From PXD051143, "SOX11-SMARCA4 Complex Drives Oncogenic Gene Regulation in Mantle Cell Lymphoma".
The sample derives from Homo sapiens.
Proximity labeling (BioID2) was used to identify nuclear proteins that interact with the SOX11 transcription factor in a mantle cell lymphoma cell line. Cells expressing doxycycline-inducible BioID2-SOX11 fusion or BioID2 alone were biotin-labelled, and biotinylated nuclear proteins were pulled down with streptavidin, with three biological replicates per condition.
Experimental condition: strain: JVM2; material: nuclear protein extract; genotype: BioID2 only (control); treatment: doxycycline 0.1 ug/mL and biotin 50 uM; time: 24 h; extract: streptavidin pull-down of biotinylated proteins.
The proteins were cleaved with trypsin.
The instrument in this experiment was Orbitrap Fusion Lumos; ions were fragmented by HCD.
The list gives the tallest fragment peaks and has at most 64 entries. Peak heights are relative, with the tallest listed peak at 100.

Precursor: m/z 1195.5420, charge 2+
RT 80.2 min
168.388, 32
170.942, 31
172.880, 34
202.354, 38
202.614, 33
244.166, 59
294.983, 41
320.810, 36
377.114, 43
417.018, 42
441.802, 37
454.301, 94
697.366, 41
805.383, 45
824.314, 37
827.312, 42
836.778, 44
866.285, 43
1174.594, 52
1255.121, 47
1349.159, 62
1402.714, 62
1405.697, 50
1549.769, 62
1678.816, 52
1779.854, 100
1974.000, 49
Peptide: C[+57.0215]DTYATEFDLEAEEYVPLPK
How sure: fairly confident, 90%
Precursor mass error: +1.0 ppm
Cleavages seen: 8 of 19
Protein match: RuvB-like 1 (RUVBL1, Q9Y265)
Taxon: Homo sapiens
Peak assignments: [(244.166, "y(2)+"), (377.114, "b(3)+"), (454.301, "y(4)+"), (1174.594, "y(10)+"), (1402.714, "y(12)+"), (1549.769, "y(13)+"), (1678.816, "y(14)+"), (1779.854, "y(15)+")]